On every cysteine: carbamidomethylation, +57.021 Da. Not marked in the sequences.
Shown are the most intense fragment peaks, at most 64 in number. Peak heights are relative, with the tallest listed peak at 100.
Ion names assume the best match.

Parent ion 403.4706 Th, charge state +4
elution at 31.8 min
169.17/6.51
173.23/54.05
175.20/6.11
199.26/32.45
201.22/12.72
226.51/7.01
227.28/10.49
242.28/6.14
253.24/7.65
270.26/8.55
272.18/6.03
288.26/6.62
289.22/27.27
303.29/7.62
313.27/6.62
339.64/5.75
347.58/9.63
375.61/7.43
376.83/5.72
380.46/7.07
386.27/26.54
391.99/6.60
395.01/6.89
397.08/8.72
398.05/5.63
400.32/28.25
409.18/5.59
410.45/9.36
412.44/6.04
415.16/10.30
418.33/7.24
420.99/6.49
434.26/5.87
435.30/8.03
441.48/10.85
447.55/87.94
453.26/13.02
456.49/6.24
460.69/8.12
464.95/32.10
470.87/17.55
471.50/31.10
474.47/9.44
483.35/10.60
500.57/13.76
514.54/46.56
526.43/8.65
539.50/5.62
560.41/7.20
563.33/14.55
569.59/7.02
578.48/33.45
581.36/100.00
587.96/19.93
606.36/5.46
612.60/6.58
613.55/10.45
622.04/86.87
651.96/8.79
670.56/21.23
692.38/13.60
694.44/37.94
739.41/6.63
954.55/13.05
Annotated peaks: 447.55 (y(12)+++); 622.04 (y(11)++); 173.23 (a(2)+); 514.54 (y(9)++); 578.48 (y(10)++); 464.95 (y(8)++); 400.32 (y(7)++); 289.22 (y(2)+); 386.27 (y(3)-H2O+ or y(10)+++); 670.56 (y(12)++); 201.22 (b(2)+); 415.16 (y(11)+++); 526.43 (b(11)++); 560.41 (y(4)+); 175.20 (y(1)+)
Ranking:
1. TVAPSKVEAPARDNR (near certain)
Mods: none | Chemical formula: C67H115N23O23 | Matched intensity: 45% | Cleavages seen: 10 of 14 | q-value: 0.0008 | Source protein: Kinesin-like protein (KIF2A, A0A6J0SSH4) | Organism: Pogona vitticeps | Order taken from the database: T1-V2, A9-A11, R12-D13

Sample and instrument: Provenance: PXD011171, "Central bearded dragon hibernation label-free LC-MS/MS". Taxonomy: Pogona vitticeps. The study profiles transcriptome and proteome changes across the hibernation season in a reptile, the central bearded dragon. Brain, heart and skeletal muscle were taken from three male animals per time point; proteomics compared late hibernation with 2 months post-arousal using label-free quantification. Cleavage enzyme: trypsin. Acquisition was done on Orbitrap Fusion Lumos. Fragment tolerance: 0.5 m/z.